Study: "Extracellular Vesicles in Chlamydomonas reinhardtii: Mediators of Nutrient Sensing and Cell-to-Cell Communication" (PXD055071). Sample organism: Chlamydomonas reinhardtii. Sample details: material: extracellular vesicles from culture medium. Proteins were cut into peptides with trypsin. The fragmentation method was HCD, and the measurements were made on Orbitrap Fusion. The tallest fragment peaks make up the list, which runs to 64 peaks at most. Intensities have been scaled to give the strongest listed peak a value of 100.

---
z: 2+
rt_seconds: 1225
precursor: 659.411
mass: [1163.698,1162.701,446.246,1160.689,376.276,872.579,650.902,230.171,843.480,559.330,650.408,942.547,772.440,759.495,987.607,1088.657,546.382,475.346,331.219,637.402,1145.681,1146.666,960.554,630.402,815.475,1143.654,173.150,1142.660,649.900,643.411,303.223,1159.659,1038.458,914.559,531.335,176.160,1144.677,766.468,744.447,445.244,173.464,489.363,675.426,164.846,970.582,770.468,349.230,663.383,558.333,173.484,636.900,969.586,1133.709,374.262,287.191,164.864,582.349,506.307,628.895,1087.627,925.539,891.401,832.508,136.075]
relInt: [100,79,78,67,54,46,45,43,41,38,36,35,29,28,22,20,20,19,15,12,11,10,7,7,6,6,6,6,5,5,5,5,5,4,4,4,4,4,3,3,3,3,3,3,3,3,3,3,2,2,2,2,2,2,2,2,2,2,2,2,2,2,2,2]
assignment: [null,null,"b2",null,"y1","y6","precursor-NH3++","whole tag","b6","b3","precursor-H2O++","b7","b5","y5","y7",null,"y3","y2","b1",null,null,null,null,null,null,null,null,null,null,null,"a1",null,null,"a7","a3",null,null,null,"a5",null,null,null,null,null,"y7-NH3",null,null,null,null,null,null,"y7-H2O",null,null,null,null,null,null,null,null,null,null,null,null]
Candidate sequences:
  [TMT6plex]-TDLVNAVK[TMT6plex] (very high)
Mods: a TMT 6/10/11-plex tag on the N-terminus and a TMT 6/10/11-plex tag on K8
Formula: C53[13C]8H106N12[15N]2O17
Share of listed intensity explained: 57%
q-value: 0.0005
Source protein: Fibrocystin-L (CHLRE_07g340450v5, A0A2K3DKH4)
Organism: Chlamydomonas reinhardtii